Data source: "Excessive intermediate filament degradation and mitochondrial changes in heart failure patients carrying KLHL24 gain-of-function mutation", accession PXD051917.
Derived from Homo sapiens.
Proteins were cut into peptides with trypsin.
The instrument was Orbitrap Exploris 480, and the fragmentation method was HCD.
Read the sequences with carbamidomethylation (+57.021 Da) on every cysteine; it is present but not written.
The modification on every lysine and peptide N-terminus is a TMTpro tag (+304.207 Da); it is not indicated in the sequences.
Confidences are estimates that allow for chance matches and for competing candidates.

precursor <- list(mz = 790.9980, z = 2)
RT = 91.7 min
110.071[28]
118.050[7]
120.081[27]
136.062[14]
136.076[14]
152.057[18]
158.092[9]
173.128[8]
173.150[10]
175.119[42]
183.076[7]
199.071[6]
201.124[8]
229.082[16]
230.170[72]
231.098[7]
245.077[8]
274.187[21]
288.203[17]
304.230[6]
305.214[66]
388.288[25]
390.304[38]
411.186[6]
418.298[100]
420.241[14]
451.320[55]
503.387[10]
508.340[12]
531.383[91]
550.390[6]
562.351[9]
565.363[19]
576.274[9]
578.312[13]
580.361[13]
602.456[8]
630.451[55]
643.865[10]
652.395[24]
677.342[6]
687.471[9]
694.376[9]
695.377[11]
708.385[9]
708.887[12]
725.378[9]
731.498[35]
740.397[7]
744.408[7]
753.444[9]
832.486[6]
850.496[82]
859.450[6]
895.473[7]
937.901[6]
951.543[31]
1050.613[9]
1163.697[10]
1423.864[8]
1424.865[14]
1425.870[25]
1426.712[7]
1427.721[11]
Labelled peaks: 451.320 = y1 +K; 508.340 = y2 +G; 565.363 = y3 +G; 652.395 = y4 +S; 753.444 = y5 +T; 850.496 = y6 +P; 951.543 = y7 +T; 1050.613 = y8 +V; 1163.697 = y9 +L; 418.298 = b1 +L; 531.383 = b2 +L; 630.451 = b3 +V; 731.498 = b4 +T; 832.486 = y6-H2O; 390.304 = a1; 503.387 = a2; 602.456 = a3; 173.128 = internal-VT-CO; 201.124 = internal-VT; 305.214 = cleaved tag
Call: LLVTPTSGGK, firm, 99%
Modifications: only the fixed ones
Elemental formula: C59[13C]14H127N13[15N]4O20
Calculated monoisotopic mass: 1579.9794 Da
Error: +1.3 ppm
Protein match: Collagen alpha-1(XIV) chain (COL14A1, Q05707)
Organism: Homo sapiens
Precursor neutral mass: 1579.981 Da